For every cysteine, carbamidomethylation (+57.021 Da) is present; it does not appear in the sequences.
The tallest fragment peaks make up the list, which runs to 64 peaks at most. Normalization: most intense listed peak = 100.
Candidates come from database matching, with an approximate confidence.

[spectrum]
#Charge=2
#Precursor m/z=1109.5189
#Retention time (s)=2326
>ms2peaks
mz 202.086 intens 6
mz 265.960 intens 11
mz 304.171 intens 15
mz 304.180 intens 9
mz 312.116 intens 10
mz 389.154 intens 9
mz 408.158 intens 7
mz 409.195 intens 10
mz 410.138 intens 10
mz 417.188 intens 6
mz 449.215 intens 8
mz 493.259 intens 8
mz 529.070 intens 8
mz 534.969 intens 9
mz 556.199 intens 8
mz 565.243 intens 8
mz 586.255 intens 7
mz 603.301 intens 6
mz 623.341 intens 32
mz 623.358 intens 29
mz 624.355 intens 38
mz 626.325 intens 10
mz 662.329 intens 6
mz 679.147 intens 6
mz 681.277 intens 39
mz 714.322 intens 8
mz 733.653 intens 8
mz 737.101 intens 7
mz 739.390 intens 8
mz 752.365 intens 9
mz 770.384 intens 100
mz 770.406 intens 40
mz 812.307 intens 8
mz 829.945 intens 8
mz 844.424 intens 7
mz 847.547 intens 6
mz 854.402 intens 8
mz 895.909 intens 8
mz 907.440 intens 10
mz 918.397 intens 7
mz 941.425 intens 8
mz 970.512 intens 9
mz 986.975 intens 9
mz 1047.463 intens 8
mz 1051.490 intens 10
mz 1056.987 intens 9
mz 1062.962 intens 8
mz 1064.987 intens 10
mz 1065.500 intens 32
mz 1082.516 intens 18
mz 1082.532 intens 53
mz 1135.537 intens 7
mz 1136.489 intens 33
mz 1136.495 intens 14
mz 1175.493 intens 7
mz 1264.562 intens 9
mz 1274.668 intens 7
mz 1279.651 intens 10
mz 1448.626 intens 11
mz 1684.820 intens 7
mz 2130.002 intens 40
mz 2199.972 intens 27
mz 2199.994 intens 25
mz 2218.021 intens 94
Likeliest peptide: HAISTIM[Oxidation]PSQPVQMFEGEEA
How sure: 90%
Mods: oxidation on M7
Molecular formula: C95H148N24O33S2
Calculated mass: 2217.0082 Da
Precursor mass error: +6.8 ppm
Bonds covered: 9 of 19
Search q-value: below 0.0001
From protein: RNA-binding protein Hfq (hfq, P0C107)
Protein positions: 59-78
Organism: Brucella abortus
Observed mass: 2217.023 Da
Order taken from the database: H1-I6, P8-S9, P11-Q13, G17-E19
Explained peaks:
ion	m/z
y6	681.277
y7	812.307
y10	1136.495
y11	1264.562
y13	1448.626
b6	623.358
b7	770.384
b10	1082.532
b15	1684.820
b16(2+)	907.440
b19(2+)	1064.987
b3-H2O	304.180
b7-H2O	752.365
b10-NH3	1065.500
parent	2218.021
internal MFE	408.158
internal PVQMF	603.301

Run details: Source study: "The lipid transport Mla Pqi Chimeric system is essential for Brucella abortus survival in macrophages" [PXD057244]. Organism of origin: Brucella abortus. Protein digestion was performed with trypsin. The instrument in this experiment was timsTOF Pro.